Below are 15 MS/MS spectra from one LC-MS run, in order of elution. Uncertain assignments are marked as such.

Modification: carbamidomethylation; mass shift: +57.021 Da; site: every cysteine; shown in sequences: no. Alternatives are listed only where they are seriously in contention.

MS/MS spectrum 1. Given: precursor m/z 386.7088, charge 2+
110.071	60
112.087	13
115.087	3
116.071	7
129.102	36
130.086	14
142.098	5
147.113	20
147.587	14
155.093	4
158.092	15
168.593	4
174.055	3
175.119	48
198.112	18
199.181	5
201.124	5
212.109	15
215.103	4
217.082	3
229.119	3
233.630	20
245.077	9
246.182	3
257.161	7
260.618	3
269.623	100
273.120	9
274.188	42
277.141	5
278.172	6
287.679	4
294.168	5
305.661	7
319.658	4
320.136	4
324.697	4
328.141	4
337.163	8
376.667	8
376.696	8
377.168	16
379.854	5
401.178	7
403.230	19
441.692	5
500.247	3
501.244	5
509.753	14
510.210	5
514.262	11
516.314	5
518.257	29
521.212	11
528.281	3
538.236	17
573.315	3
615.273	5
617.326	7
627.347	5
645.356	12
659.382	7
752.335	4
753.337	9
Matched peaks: -
Top hit: none found

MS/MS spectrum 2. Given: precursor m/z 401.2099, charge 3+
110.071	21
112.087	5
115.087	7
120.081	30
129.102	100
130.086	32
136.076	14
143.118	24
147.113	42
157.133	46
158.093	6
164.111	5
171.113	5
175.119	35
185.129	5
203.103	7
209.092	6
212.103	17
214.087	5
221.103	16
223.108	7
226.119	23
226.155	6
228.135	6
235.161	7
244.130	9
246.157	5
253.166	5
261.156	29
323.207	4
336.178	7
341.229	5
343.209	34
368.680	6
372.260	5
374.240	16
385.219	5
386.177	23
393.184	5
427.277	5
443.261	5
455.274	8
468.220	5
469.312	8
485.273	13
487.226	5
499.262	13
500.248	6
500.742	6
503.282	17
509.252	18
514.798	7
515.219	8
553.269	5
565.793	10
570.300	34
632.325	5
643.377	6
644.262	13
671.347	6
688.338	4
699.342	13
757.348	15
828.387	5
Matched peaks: -
Top hit: no confident match

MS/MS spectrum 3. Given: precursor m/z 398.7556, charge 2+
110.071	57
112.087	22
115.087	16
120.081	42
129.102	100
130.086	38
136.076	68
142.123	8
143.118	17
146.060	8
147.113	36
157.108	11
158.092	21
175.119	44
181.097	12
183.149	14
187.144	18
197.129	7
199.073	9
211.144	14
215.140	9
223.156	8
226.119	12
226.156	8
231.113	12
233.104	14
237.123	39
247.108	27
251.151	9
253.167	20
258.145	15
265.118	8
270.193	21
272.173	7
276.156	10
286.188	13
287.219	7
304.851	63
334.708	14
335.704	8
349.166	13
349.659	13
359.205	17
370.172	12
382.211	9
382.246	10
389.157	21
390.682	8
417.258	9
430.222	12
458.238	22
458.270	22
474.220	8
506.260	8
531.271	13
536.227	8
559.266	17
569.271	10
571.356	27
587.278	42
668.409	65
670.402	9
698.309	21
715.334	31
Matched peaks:
175.119 → y1
359.205 → y3
458.270 → y4
571.356 → y5
668.409 → y6
334.708 → y6(2+)
226.156 → b2
157.108 → y1-H2O
158.092 → y1-NH3
211.144 → b4-NH3(2+)
112.087 → R-NH3 immonium
Top hit: KPIVPSR - very likely
Modifications: none
Share of listed intensity explained: 20%
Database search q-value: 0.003
Protein: Ribosomal RNA small subunit methyltransferase H (rsmH, A0A857DL99)

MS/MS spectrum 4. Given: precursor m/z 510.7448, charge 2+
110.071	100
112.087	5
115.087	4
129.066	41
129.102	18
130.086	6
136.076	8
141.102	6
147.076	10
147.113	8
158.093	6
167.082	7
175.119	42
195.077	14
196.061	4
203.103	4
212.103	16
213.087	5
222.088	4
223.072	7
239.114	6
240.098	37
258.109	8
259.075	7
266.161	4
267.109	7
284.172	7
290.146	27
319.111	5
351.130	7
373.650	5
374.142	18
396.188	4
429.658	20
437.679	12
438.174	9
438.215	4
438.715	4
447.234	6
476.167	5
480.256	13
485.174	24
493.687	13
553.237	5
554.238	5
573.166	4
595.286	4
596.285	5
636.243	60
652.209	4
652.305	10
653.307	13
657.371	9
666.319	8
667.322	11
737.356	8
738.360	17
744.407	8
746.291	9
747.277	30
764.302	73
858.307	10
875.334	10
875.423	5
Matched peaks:
147.113 → y1
284.172 → y2
447.234 → y3
657.371 → y5
744.407 → y6
129.102 → y1-H2O
130.086 → y1-NH3
266.161 → y2-H2O
213.087 → b2-CH4SO
259.075 → b2-H2O
110.071 → H immonium
136.076 → Y immonium
Top hit: EM(+15.99)SPLYHK - very likely
Modifications: oxidation on M2
Share of listed intensity explained: 21%
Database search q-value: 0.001
Protein: Cysteine desulfurase IscS (nifS, A0A857DIL3)
Probably co-isolated: HEQSAVHAADAYAR, 3+, precursor 509.24. Ions: y1 175.119, b2 267.109, y4 480.256, b5 553.237, y5 595.286, b6 652.305, y6 666.319, y7 737.356

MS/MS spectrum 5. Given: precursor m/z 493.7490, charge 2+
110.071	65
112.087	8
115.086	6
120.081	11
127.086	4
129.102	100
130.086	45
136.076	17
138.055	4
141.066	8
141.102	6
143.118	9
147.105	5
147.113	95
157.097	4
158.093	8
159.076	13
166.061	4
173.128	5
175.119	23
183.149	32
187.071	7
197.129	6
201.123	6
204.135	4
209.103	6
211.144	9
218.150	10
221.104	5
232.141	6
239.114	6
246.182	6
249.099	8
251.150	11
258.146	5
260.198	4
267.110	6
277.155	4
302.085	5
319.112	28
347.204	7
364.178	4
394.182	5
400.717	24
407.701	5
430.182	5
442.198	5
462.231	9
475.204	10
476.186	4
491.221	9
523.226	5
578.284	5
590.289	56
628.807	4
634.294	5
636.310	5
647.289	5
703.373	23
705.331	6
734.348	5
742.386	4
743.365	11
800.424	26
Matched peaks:
175.119 → y1
347.204 → y3
462.231 → y4
590.289 → y5
703.373 → y6
800.424 → y7
400.717 → y7(2+)
187.071 → b2
158.093 → y1-NH3
159.076 → a2
112.087 → R-NH3 immonium
Top hit: GEPIQDTAR - very likely
Modifications: none
Share of listed intensity explained: 24%
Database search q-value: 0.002
Protein: Ornithine carbamoyltransferase (argF, A0A857DND0)

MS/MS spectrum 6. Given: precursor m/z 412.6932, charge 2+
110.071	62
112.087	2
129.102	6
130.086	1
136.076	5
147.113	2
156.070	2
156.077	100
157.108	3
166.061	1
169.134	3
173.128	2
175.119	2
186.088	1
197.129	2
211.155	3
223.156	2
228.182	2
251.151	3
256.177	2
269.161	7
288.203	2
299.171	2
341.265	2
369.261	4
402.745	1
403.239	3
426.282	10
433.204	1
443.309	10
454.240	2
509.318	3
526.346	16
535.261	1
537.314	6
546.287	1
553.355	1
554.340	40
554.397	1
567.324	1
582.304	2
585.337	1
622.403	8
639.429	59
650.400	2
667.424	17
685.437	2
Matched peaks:
147.113 → y1
433.204 → y5
546.287 → y6
129.102 → y1-H2O
130.086 → y1-NH3
136.076 → Y immonium
Top hit: YDLGGDGK - likely

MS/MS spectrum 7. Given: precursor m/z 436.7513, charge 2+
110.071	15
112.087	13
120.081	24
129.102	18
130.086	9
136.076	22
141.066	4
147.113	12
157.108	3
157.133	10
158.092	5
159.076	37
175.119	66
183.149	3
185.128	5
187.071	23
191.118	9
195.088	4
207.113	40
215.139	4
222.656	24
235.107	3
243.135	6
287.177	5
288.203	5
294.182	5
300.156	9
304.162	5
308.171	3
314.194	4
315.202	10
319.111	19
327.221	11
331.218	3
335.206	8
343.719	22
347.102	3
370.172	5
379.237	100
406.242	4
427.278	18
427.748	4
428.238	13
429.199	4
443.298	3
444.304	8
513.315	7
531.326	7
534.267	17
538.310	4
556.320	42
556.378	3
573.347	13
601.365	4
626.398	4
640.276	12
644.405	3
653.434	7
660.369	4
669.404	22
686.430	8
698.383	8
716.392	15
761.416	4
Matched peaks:
175.119 → y1
331.218 → y2
444.304 → y3
573.347 → y4
287.177 → y4(2+)
686.430 → y5
343.719 → y5(2+)
379.237 → y6(2+)
187.071 → b2
300.156 → b3
429.199 → b4
698.383 → b6
157.108 → y1-H2O
158.092 → y1-NH3
314.194 → y2-NH3
427.278 → y3-NH3
556.320 → y4-NH3
669.404 → y5-NH3
335.206 → y5-NH3(2+)
159.076 → a2
427.748 → p-H2O(2+)
428.238 → p-NH3(2+)
157.133 → int(AL-CO)
185.128 → int(AL)
215.139 → int(LE-CO)
243.135 → int(LE)
112.087 → R-NH3 immonium
Top hit: DALEIRR - very likely
Modifications: none
Share of listed intensity explained: 57%
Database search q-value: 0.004
Protein: Hydantoinase/oxoprolinase family protein (GQ588_10245, A0A857DLH8)

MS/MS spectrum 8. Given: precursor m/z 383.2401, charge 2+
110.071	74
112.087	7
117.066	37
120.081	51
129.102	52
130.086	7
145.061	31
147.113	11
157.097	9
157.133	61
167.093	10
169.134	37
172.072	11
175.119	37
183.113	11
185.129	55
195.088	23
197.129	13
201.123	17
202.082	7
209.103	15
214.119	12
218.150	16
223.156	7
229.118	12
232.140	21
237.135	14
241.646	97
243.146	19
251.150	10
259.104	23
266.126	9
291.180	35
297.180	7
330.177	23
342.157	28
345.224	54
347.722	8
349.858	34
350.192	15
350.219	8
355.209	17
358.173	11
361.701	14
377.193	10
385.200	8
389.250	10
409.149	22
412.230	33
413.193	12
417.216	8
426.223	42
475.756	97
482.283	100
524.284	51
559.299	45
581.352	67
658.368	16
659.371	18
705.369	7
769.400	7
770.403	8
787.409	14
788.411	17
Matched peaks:
175.119 → y1
232.140 → y2
345.224 → y3
482.283 → y4
241.646 → y4(2+)
581.352 → y5
291.180 → y5(2+)
347.722 → y6(2+)
185.129 → b2
157.133 → a2
350.219 → int(LVH)
110.071 → H immonium
112.087 → R-NH3 immonium
Top hit: ALVHIGR - very likely
Modifications: none
Share of listed intensity explained: 38%
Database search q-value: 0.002
Protein: UDP-glucose 6-dehydrogenase (GQ588_09945, A0A857DJF3)

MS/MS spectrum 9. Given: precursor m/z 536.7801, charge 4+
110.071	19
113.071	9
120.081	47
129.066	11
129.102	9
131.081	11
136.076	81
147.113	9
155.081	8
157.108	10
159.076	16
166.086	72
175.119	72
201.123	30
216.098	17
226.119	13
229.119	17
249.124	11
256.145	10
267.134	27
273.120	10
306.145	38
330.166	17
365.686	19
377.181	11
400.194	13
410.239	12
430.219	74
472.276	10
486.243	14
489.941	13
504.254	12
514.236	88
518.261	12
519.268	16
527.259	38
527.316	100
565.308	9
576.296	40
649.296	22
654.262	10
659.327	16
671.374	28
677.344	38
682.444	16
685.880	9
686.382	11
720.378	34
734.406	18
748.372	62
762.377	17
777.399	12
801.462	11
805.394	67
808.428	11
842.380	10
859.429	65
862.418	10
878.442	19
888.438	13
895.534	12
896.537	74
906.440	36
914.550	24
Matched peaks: -
Top hit: unassigned

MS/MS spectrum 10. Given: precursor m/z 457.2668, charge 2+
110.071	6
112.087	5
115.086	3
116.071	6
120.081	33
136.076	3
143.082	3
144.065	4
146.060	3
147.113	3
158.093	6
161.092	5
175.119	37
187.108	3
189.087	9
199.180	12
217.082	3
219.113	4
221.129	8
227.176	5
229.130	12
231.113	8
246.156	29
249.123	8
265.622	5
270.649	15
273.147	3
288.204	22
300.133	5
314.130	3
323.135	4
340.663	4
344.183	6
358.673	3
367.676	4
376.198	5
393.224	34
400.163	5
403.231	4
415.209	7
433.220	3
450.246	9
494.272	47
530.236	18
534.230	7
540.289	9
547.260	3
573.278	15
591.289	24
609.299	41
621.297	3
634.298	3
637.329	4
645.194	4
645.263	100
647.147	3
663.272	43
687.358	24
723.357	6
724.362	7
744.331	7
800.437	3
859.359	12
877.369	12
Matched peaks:
175.119 → y1
288.204 → y2
403.231 → y3
540.289 → y4
270.649 → y4(2+)
687.358 → y5
344.183 → y5(2+)
800.437 → y6
227.176 → b2
158.093 → y1-NH3
199.180 → a2
400.163 → int(FHD)
110.071 → H immonium
112.087 → R-NH3 immonium
120.081 → F immonium
Top hit: LIFHDIR - very likely
Modifications: none
Share of listed intensity explained: 25%
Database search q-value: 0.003
Protein: LysR family transcriptional regulator (GQ588_06400, A0A857DII0)

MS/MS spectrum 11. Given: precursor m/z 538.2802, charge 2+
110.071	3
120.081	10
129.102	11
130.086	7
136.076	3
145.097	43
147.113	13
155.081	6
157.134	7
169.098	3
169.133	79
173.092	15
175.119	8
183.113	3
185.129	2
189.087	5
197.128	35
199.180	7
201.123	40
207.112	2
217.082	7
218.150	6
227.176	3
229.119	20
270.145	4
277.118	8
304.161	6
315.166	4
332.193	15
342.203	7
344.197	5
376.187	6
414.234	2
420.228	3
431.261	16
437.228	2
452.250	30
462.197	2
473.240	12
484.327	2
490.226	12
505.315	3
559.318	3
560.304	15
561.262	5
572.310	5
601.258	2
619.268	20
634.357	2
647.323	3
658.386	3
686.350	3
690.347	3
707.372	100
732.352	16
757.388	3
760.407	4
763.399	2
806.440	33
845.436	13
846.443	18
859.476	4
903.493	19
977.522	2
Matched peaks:
147.113 → y1
647.323 → y5
760.407 → y6
859.476 → y7
217.082 → b2
129.102 → y1-H2O
130.086 → y1-NH3
189.087 → a2
Top hit: SEVLEEIEK - likely
Probably co-isolated: TAPVFEVNAK, 2+, precursor 538.29. Ions: b2 173.092, y2 218.150, b3 270.145, y3 332.193, y4 431.261, y5 560.304, y6 707.372, y7 806.440, y8 903.493

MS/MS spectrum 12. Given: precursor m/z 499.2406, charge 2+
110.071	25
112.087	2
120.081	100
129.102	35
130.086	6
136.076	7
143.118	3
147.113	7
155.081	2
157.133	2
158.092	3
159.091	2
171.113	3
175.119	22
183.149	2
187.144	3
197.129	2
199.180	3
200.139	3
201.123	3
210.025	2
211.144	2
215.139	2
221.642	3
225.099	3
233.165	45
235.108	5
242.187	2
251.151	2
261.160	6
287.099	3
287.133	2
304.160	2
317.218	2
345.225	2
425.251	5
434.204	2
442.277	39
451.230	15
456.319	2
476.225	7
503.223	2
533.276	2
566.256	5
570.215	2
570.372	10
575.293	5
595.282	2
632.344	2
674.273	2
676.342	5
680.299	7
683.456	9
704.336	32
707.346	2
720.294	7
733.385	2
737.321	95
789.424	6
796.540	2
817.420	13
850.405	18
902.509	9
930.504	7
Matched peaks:
175.119 → y1
304.160 → y2
451.230 → y3
566.256 → y4
680.299 → y5
737.321 → y6
850.405 → y7
261.160 → b2
158.092 → y1-NH3
287.133 → y2-NH3
434.204 → y3-NH3
720.294 → y6-NH3
233.165 → a2
143.118 → int(LG-CO)
171.113 → int(LG)
287.099 → int(GND)
112.087 → R-NH3 immonium
120.081 → F immonium
Top hit: FLGNDFER - near certain
Modifications: none
Share of listed intensity explained: 54%
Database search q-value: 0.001
Protein: Precorrin-4 C(11)-methyltransferase (cobM, A0A857DLV1)

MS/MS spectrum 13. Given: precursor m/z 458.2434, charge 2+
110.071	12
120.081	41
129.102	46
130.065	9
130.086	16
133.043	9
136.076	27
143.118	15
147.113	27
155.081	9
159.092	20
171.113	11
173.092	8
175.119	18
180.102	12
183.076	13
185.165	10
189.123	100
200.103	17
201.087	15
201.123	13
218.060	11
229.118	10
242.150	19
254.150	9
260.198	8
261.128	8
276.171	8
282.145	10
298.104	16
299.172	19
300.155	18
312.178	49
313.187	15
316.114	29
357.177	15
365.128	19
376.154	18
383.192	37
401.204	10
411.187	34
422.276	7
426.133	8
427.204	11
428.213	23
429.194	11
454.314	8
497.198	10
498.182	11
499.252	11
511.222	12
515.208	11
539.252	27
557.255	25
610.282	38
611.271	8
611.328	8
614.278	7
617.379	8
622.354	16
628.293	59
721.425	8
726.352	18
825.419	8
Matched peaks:
189.123 → y2
201.087 → b2
316.114 → b3
429.194 → b4
557.255 → b5
628.293 → b6
171.113 → y2-H2O
183.076 → b2-H2O
298.104 → b3-H2O
411.187 → b4-H2O
610.282 → b6-H2O
611.271 → b6-NH3
173.092 → a2
401.204 → a4
299.172 → int(QAV)
300.155 → int(ADI)
313.187 → int(IQA)
357.177 → int(DIQ)
428.213 → int(ADIQ)
Top hit: EADIQAVIG - very likely
Modifications: none
Share of listed intensity explained: 40%
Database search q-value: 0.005
Protein: Co-chaperonin GroES (groES, A0A857DJ27)
Probably co-isolated: CGFWVDAIDHR, 3+, precursor 459.21. Ions: y1 175.119, b2 218.060, y2 312.178, b3 365.128, y3 427.204, y5 611.328, y6 726.352, y7 825.419

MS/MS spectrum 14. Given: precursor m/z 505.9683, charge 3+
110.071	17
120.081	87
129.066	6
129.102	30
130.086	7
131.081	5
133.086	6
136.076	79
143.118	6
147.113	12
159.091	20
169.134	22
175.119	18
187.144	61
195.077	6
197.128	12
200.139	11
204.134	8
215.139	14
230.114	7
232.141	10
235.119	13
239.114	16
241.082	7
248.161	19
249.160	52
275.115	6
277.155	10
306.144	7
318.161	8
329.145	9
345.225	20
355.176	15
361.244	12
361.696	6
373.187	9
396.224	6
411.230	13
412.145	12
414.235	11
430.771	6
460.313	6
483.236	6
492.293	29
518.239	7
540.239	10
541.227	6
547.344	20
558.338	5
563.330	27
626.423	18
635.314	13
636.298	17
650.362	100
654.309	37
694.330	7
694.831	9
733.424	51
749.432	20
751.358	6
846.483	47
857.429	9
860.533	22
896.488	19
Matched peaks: -
Top hit: no confident match
Seems to contain ions of: IYWSVITK, 2+, precursor 505.29. Ions: y1 147.113, y2 248.161, b2 277.155, y3 361.244, y4 460.313, y5 547.344, y6 733.424, y7 896.488

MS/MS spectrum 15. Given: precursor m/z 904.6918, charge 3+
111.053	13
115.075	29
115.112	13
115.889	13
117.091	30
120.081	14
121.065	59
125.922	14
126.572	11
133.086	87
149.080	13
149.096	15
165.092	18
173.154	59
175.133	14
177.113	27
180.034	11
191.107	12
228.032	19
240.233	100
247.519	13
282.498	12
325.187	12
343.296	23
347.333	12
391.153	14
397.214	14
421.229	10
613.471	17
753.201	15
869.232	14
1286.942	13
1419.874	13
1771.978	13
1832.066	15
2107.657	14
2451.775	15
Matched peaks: -
Top hit: no reliable match

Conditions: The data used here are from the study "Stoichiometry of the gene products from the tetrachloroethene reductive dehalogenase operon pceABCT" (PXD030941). The material is from Dehalobacter restrictus. Enzymatic digestion was performed using trypsin. The measurements used Orbitrap Exploris 480 as the mass spectrometer and HCD for fragmentation.